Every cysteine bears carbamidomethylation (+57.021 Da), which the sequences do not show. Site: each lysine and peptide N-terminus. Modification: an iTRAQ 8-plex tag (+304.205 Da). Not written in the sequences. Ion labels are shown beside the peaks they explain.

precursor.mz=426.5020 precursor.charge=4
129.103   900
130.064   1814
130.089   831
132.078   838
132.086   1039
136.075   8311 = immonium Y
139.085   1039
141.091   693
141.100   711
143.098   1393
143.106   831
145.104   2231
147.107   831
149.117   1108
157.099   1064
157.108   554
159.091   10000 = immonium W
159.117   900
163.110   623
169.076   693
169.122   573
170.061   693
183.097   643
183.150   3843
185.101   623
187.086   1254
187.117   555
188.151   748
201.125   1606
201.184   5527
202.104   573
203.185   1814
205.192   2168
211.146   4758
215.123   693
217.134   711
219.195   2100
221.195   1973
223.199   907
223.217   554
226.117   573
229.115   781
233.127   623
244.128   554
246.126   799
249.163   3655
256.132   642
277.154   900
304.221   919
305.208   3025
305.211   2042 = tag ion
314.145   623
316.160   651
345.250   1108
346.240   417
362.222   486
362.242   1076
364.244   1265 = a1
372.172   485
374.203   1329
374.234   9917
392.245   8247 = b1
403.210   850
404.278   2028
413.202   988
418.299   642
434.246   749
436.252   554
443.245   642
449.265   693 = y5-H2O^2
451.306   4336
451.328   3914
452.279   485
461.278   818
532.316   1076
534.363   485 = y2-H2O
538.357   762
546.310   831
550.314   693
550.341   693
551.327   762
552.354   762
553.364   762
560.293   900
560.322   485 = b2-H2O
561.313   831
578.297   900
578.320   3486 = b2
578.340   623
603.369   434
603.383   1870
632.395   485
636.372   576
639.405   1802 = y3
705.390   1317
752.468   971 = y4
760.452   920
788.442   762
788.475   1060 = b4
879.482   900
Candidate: SWPLYLSTK
ID confidence: 0.98
Chemical formula: C67[13C]14H127N17[15N]2O20
Monoisotopic mass: 1701.9915 Da
Precursor mass error: -7.4 ppm
Order not shown by the fragments: P3-L4, S7-K9

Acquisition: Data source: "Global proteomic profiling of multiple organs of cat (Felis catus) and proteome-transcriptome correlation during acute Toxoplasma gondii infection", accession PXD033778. Origin (species): Felis catus. Sample details: time: 7 days post-infection. Proteins were digested with trypsin. Source instrument: TripleTOF 5600.